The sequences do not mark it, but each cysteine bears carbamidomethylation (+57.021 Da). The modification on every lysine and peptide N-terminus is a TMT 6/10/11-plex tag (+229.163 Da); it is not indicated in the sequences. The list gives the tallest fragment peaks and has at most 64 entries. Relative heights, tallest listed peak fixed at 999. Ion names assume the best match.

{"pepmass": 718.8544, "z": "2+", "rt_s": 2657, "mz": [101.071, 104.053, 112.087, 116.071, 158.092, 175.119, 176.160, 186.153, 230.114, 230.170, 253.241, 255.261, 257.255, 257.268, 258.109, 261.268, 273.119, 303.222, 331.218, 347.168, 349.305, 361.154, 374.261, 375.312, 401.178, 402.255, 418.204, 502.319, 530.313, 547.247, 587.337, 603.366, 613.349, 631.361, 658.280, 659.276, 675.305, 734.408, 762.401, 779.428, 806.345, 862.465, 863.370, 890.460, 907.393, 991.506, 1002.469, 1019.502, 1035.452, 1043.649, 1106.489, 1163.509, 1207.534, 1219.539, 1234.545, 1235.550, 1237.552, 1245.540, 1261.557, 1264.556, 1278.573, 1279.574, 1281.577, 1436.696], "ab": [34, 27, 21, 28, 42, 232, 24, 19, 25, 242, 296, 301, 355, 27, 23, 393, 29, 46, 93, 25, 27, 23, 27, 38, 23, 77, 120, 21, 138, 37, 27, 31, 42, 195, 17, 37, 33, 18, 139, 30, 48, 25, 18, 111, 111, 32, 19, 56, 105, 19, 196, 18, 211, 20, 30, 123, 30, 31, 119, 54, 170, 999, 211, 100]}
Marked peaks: 230.170 -> whole tag | 175.119 -> y1 | 1106.489 -> y10 | 631.361 -> b4 | 762.401 -> b5 | 530.313 -> b3 | 418.204 -> y4 | 890.460 -> b6 | 907.393 -> y8 | 1035.452 -> y9 | 1436.696 -> parent | 331.218 -> b1 | 402.255 -> b2 | 1019.502 -> b7 | 806.345 -> y7 | 303.222 -> a1 | 613.349 -> b4-H2O | 158.092 -> y1-NH3 | 547.247 -> y5 | 101.071 -> immonium Q | 675.305 -> y6 | 991.506 -> a7 | 603.366 -> a4 | 273.119 -> y2-NH3 | 374.261 -> a2 | 104.053 -> immonium M | 862.465 -> a6 | 347.168 -> y3 | 361.154 -> QTM internal | 258.109 -> EAG internal | 401.178 -> y4-NH3 | 502.319 -> a3 | 112.087 -> immonium R-NH3 | 1002.469 -> b7-NH3 | 734.408 -> a5 | 658.280 -> y6-NH3
Ranked matches:
* TAQTMQEAGDR: very strong, 99%
Mods: only the fixed ones
Theoretical neutral mass: 1435.6928 Da
Precursor error: +1.0 ppm
Explained intensity: 41%
Backbone bonds with an ion: 9 of 10
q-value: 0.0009
Species: Mytilus galloprovincialis
Neutral mass: 1435.694 Da
Order not shown by the fragments: G9-D10

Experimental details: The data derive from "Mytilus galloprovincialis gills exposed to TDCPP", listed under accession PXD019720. Material from Mytilus galloprovincialis was analysed. Sample conditions: run type: fraction series; material: gills; mixed conditions: control, solvent control (acetone) and TDCPP 10 µg/L at 7 and 28 days; extract: high pH reversed-phase peptide fraction; fraction: fraction 1. Digestion: trypsin. The data come from LTQ Orbitrap Elite.